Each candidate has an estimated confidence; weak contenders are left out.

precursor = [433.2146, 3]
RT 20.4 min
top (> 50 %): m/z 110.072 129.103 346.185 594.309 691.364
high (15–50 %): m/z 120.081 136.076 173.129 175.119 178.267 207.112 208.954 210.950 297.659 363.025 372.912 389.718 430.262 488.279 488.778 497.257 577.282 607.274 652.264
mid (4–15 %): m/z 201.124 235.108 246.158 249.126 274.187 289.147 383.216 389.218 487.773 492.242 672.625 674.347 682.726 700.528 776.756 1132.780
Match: KSFEDPPNHAR
Confidence: 99%
Alternatives: none in contention
Theoretical neutral mass: 1296.6211 Da; Matched intensity: 57%; Bond coverage: 7 of 10; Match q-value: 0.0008; Source protein: DNA (cytosine-5)-methyltransferase 1 (DNMT1, P26358); Residues: 1094-1104; Organism: Homo sapiens; Residues the ladder does not order: K1-E4
Explained peaks:
imm(H): 110.072
imm(F): 120.081
y1: 175.119
internal SF-CO: 207.112
internal SF: 235.108
y2: 246.158
y5-NH3(2+): 289.147
y5(2+): 297.659
y6(2+): 346.185
y3: 383.216
b4: 492.242
y4: 497.257
y5-NH3: 577.282
y5: 594.309
b5: 607.274
y6: 691.364

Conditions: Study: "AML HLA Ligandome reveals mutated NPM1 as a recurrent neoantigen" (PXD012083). This sample is of Homo sapiens origin. Conditions of this sample: clinical group: acute myeloid leukemia; extract: HLA-bound peptides (immunoprecipitation). Enzyme field: none; sample not digested. Fragmentation by HCD.